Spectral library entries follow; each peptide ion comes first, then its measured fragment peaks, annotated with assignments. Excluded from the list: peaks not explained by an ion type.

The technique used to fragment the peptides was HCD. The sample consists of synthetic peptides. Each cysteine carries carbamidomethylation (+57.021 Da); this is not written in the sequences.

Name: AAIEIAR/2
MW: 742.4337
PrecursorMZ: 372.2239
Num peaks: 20
115.087 25 a2+
143.082 21 b2+
157.134 8 int(AI-CO)
175.119 6 y1+
185.129 5 int(AI)
215.139 10 int(IE-CO)
229.130 2 y2-NH3+
243.134 15 int(IE)
246.156 8 y2+
256.166 6 b3+
292.182 1 y5-H2O++
301.187 25 y5++
314.171 1 int(AIE)
336.706 1 y6++
359.240 46 y3+
385.208 2 b4+
470.272 6 y4-H2O+
488.283 100 y4+
601.367 60 y5+
672.404 9 y6+
Confidence in the match: confident

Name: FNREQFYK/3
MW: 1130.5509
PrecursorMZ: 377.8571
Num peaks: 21
112.087 1 imm R-NH3
120.081 100 imm F
129.102 16 y1-H2O+
130.086 12 y1-NH3+
136.076 28 imm Y
147.113 14 y1+
271.151 2 int(NR)
292.163 2 y2-H2O+
310.176 9 y2+
400.194 3 int(NRE)
414.209 1 int(REQ)
435.728 2 y6++
457.243 2 y3+
492.747 9 y7++
528.252 12 int(NREQ)
547.261 2 b4+
561.277 2 int(REQF)
568.277 2 y4-NH3+
647.325 11 a5+
658.294 4 b5-NH3+
675.320 13 b5+
Confidence in the match: confident

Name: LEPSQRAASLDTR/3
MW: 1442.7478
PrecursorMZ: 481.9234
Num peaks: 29
112.087 1 imm R-NH3
157.097 2 int(PS-CO)
158.092 2 y1-NH3+
175.119 7 y1+
185.092 2 int(PS)
215.139 34 a2+
243.134 11 b2+
258.156 1 y2-H2O+
259.140 5 y2-NH3+
276.167 100 y2+
391.193 3 y3+
401.215 3 y11+++
469.251 2 int(PSQR)
504.279 1 y4+
509.276 3 y9++
543.787 1 y10-H2O++
544.282 1 y10-NH3++
552.792 21 y10++
591.310 4 y5+
592.313 4 y11-H2O++
592.808 5 y11-NH3++
601.318 40 y11++
611.326 1 int(PSQRAA)
656.832 1 y12-H2O++
662.347 3 y6+
665.838 2 y12++
733.384 4 y7+
872.458 1 y8-NH3+
1087.541 1 y10-NH3+
Confidence in the match: confident